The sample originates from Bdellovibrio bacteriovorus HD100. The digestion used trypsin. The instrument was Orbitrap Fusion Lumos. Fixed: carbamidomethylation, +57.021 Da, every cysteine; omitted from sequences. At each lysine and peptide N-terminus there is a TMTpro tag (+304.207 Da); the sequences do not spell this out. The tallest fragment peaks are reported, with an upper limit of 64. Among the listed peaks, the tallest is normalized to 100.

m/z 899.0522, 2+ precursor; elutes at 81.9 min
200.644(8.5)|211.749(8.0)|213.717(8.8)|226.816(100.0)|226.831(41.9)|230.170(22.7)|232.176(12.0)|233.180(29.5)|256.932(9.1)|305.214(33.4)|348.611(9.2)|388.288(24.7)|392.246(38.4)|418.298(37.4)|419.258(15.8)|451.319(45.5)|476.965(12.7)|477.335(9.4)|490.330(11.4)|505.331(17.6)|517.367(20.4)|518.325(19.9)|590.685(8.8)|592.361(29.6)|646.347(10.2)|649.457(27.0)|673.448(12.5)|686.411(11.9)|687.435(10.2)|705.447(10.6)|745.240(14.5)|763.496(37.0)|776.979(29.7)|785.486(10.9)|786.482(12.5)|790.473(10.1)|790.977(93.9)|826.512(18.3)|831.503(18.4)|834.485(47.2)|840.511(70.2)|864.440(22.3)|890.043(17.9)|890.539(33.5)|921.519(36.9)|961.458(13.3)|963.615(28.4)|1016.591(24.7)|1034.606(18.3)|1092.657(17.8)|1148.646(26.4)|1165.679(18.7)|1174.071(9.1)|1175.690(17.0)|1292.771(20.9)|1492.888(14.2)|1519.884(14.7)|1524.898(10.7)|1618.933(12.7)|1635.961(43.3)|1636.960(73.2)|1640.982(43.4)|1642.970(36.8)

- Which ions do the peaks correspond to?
  305.21 is whole tag, 392.25 is b1, 477.34 is a2, 505.33 is b2, 592.36 is b3, 649.46 is y3, 687.44 is b4-H2O, 705.45 is b4, 763.50 is y4, 790.98 is b9^2+, 831.50 is b10-H2O^2+, 834.49 is b5, 840.51 is b10^2+, 890.04 is precursor-H2O^2+, 890.54 is precursor-NH3^2+, 921.52 is b6, 963.62 is y6, 1016.59 is b7-H2O, 1034.61 is b7, 1092.66 is y7, 1148.65 is b8, 1292.77 is y9

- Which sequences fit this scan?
  SISLESINKVV
Certainty: confident, 99%

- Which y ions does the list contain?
  y3, y4, y6, y7 and y9.